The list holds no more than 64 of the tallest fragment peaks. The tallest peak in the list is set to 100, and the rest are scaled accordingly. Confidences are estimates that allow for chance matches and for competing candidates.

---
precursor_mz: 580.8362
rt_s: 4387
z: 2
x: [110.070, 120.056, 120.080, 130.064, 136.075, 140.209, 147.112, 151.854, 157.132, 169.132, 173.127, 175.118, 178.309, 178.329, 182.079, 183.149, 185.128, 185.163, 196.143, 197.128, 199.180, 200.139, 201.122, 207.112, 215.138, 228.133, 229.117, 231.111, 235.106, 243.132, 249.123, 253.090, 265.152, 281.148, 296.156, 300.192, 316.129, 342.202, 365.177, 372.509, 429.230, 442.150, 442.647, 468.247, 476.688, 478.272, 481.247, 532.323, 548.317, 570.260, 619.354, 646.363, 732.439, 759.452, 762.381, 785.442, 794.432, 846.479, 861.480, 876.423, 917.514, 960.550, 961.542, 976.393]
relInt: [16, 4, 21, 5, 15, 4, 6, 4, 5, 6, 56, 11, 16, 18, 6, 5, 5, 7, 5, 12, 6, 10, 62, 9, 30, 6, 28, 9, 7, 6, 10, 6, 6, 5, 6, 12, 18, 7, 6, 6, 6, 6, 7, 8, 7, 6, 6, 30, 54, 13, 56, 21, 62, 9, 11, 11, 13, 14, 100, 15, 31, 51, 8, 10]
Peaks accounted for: y1+ +R = 175.118, y4+ +PYL = 548.317, y5+ +A = 619.354, y6+ +L = 732.439, y7+ +E = 861.480, y8+ +V = 960.550, b2+ +SL = 201.122, b3+ +V = 300.192, b4+ +E = 429.230, a2+ = 173.127, int LA-CO = 157.132, int LA = 185.128, int EL-CO = 215.138, int VE = 229.117, int EL = 243.132, int LVE = 342.202, Y immonium = 136.075
Peptide: SLVELAPYLR
Confidence in the match: 99%
Chemical formula: C54H89N13O15
Share of listed intensity explained: 55%
Cleavages seen: 6 of 9
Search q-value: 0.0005
Precursor neutral mass: 1159.658 Da
Order not fixed by the main ion series: S1-L2, P7-L9

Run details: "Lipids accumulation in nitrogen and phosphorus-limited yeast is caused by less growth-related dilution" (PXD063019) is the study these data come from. Species listed for the study: Yarrowia lipolytica and Rhodotorula toruloides. Sample conditions: strain: IFO0880; material: cells; method: label-free data-dependent acquisition, Orbitrap Fusion Lumos. Digested with trypsin. Fragmentation was done with HCD.